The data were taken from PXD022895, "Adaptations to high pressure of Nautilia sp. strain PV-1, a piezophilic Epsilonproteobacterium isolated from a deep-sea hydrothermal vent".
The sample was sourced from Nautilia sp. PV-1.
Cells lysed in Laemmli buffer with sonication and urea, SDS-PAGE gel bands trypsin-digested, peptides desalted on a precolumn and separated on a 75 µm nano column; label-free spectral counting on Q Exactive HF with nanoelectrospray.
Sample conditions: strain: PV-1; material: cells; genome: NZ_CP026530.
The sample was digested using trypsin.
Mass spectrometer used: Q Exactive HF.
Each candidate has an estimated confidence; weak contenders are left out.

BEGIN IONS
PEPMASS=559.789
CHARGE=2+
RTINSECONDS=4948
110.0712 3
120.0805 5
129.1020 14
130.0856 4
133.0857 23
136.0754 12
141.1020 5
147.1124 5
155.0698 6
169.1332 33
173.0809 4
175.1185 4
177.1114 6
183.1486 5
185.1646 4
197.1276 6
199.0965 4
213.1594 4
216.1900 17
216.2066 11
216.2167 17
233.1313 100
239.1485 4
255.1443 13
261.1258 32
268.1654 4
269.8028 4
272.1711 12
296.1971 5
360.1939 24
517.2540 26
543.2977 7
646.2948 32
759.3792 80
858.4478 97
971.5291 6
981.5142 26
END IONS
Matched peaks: 175.12 (y_1 +R); 272.17 (y_2 +P); 517.25 (y_4 +MN); 646.29 (y_5 +E); 759.38 (y_6 +I); 858.45 (y_7 +V); 971.53 (y_8 +I); 261.13 (b_2 +M[Oxidation]I); 360.19 (b_3 +V); 255.14 (y_2-NH3); 197.13 (b_2-CH4SO); 296.20 (b_3-CH4SO); 233.13 (a_2); 185.16 (int. IV-CO); 213.16 (int. IV)
Hits: {"M[Oxidation]IVIEMNPR": "99%"}
Modifications: oxidation on M1
Elemental formula: C47H83N13O14S2
Bonds covered: 7 of 8
Protein match: Carbamoyl phosphate synthase large chain (carB, B9L7I5)
Location: 293-301
Order not fixed by the main ion series: M6-N7